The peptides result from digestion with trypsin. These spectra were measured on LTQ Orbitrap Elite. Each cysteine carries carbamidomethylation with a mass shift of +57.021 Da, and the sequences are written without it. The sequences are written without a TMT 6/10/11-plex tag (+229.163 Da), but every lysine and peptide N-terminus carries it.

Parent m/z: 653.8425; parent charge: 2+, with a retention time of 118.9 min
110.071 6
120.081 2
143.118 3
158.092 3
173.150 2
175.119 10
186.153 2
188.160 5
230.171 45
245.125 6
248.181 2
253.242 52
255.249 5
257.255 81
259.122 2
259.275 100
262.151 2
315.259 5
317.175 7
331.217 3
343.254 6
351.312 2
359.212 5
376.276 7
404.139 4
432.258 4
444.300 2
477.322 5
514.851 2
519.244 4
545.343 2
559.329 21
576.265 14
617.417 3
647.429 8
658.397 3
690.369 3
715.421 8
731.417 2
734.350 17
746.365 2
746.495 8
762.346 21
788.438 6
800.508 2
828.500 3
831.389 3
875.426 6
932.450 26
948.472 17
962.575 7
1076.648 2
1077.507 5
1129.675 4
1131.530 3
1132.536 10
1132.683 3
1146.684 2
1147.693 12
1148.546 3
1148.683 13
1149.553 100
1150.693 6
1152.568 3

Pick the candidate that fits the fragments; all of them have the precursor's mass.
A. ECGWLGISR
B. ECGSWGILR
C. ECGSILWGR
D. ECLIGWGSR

The peptide is ECGWLGISR (A). b and y ions that find a matching peak: 13 for A, 7 for B, 7 for C and 6 for D.

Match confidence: secure
Fragment annotation: 158.09 [y1-NH3], 175.12 [y1], 230.17 [intact tag], 245.13 [y2-NH3], 262.15 [y2], 331.22 [a1], 359.21 [b1], 432.26 [y4], 519.24 [b2], 545.34 [y5], 576.27 [b3], 731.42 [y6], 734.35 [a4], 762.35 [b4], 788.44 [y7], 875.43 [b5], 932.45 [b6], 948.47 [y8]
Probable second peptide in the scan: LTDVGLTK, charge 2, m/z 652.91; its peaks: 376.28 [y1], 444.30 [b2], 477.32 [y2], 559.33 [b3], 647.43 [y4], 658.40 [b4], 715.42 [b5], 746.50 [y5], 828.50 [b6], 962.58 [y7]